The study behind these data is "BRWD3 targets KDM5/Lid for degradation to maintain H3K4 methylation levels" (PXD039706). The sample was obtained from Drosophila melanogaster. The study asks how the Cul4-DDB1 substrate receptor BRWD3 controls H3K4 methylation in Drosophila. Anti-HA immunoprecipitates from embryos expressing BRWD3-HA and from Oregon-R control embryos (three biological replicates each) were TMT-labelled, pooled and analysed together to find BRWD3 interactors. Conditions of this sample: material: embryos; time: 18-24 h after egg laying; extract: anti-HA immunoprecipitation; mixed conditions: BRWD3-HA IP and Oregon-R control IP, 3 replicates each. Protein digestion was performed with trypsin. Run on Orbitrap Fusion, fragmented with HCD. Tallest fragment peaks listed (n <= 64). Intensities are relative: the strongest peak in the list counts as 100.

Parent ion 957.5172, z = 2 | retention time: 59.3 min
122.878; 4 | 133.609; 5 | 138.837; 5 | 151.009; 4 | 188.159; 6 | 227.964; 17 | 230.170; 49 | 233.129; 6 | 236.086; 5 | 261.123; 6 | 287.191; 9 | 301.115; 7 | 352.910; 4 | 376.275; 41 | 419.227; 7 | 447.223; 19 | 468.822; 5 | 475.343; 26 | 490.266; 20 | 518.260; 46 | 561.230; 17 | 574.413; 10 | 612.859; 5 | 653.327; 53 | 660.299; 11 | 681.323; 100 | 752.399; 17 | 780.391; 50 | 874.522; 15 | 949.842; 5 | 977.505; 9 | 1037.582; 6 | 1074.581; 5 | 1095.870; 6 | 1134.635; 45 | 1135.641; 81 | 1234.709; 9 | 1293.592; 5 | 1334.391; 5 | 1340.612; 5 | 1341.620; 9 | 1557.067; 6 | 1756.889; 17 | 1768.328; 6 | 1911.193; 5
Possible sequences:
* [TMT6plex]-GC[Carbamidomethyl]AYVPYGGGEVVK[TMT6plex] (confident, 99%)
Formula: C81[13C]8H138N18[15N]2O24S
Calculated monoisotopic mass: 1913.0123 Da
Bond coverage: 10 of 13
Protein match: RE03883p (Dmel\CG13321, Q7JZZ3)
Protein positions: 193-206
Residues the ladder does not order: G8-E11
Fragment assignments: 230.170 tag ion, 233.129 int. PY-CO, 261.123 int. PY, 287.191 b1, 301.115 int. GGGE, 376.275 y1, 419.227 a2, 447.223 b2, 475.343 y2, 490.266 a3, 518.260 b3, 561.230 int. PYGGGE, 574.413 y3, 653.327 a4, 681.323 b4, 752.399 a5, 780.391 b5, 874.522 y7, 1037.582 y8, 1134.635 y9, 1340.612 b11